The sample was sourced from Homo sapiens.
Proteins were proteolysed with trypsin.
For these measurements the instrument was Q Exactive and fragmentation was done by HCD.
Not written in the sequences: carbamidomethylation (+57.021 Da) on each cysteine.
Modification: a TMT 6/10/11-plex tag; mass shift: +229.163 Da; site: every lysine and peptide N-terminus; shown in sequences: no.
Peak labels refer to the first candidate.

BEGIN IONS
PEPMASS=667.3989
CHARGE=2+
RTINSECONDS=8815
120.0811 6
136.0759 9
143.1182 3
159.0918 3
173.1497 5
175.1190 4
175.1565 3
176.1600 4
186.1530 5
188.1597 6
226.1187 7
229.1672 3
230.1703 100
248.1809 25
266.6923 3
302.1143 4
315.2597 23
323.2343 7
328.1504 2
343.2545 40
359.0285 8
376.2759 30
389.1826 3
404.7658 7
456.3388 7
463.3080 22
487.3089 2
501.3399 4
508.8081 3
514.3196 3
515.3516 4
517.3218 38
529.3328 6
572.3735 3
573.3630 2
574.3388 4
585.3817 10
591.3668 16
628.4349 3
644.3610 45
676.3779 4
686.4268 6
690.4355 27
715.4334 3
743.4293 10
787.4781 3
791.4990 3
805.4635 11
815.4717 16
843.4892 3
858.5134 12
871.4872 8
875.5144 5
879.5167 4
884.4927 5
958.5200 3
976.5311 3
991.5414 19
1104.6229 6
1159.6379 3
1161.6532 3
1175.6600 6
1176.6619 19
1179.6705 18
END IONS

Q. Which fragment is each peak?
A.
m/z 376.2759: y1
m/z 463.3080: y2
m/z 591.3668: y3
m/z 690.4355: y4
m/z 805.4635: y5
m/z 991.5414: y6
m/z 343.2545: b1
m/z 529.3328: b2
m/z 644.3610: b3
m/z 743.4293: b4
m/z 871.4872: b5
m/z 958.5200: b6
m/z 574.3388: y3-NH3
m/z 315.2597: a1
m/z 501.3399: a2
m/z 715.4334: a4
m/z 843.4892: a5
m/z 159.0918: W immonium
m/z 230.1703: intact tag

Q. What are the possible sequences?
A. LWDVQSK
Assignment confidence: 99%
Could also be: none close

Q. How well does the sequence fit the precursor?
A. Calculated m/z: 667.3976; error: +1.9 ppm.

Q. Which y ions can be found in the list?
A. y1, y2, y3, y4, y5 and y6.